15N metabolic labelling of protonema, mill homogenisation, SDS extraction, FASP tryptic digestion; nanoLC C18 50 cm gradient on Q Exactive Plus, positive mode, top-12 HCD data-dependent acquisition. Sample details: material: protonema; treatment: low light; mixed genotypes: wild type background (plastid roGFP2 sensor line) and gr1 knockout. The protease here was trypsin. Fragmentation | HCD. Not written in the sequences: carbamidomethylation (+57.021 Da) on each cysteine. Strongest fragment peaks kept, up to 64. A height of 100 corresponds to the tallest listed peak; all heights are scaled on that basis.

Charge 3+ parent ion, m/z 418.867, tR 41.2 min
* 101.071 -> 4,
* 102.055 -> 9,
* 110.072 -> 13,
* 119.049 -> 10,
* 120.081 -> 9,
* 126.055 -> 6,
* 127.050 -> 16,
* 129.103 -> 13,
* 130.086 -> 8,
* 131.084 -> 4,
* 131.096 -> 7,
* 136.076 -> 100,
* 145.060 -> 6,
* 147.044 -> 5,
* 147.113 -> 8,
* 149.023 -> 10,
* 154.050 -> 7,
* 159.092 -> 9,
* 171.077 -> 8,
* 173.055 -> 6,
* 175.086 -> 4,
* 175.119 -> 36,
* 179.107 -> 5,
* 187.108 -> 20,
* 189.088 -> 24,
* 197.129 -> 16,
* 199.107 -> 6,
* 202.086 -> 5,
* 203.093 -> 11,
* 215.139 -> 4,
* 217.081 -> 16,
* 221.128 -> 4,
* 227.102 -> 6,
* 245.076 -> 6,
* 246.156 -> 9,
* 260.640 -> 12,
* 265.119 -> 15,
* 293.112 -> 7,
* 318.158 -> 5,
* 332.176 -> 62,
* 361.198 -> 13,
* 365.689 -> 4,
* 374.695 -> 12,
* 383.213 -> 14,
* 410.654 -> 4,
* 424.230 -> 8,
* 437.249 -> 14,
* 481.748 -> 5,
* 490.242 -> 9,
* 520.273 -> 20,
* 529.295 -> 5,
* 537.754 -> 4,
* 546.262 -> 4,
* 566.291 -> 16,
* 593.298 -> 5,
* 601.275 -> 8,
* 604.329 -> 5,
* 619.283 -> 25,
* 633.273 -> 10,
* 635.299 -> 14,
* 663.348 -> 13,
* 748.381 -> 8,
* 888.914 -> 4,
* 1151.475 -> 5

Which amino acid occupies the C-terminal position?
It is arginine (R).

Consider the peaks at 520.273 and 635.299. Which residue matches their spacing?
Taking the difference yields 115.026, in agreement with aspartate (D), residue mass 115.027.

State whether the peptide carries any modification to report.
No modifications to list.

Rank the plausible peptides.
YEDVIDHHAR
Confidence: very strong, 99%

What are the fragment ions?
mz,ion
102.055,imm. E
110.072,imm. H
136.076,imm. Y
175.119,y1
246.156,y2
260.640,y4++
265.119,a2
293.112,b2
318.158,y5++
365.689,y6-H2O++
374.695,y6++
383.213,y3
424.230,y7++
481.748,y8++
520.273,y4
537.754,y9-NH3++
546.262,y9++
635.299,y5
748.381,y6

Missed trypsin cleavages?
No site was missed.

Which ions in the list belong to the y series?
y1, y2, y3, y4, y5, y6, y7, y8 and y9.

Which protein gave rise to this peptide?
Reticulon-like protein (LOC112279908, A9TWT4), residues 200 to 209 (other genes whose proteins hold it: 1).

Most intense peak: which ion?
m/z: 136.076 | Ion: imm. Y | Description: the immonium ion of tyrosine